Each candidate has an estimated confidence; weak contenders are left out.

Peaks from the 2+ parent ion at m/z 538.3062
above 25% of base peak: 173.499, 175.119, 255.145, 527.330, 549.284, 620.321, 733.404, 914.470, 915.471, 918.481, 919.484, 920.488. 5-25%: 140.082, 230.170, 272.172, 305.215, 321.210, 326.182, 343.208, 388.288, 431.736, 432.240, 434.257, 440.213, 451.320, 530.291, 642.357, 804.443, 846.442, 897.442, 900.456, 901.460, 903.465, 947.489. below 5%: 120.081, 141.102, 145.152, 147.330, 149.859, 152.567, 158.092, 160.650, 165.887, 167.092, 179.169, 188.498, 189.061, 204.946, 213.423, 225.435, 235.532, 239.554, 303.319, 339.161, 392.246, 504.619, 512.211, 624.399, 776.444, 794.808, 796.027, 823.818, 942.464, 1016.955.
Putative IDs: {"[+304.2071]-EDAIAPR": "99%"}
Theoretical neutral mass: 1074.5994 Da; Mass error: -1.5 ppm; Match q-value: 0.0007; Source protein: Endothelial cell-selective adhesion molecule (Esam, Q6AYD4); Observed mass: 1074.598 Da; Residues the ladder does not order: none
Matched peaks: 158.09 is y1-NH3 | 175.12 is y1 | 255.15 is y2-NH3 | 272.17 is y2 | 305.22 is intact tag | 326.18 is y3-NH3 | 343.21 is y3 | 434.26 is b1 | 527.33 is y5 | 549.28 is b2 | 620.32 is b3 | 642.36 is y6 | 733.40 is b4 | 776.44 is a5 | 804.44 is b5

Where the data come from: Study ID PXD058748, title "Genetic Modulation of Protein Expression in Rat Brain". Sample source (organism): Rattus norvegicus. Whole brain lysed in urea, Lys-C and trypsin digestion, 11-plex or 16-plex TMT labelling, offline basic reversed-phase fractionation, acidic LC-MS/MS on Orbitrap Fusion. Conditions of this sample: material: whole brain. Proteolytic enzyme: trypsin. Mass spectrometer Orbitrap Fusion, fragmentation HCD.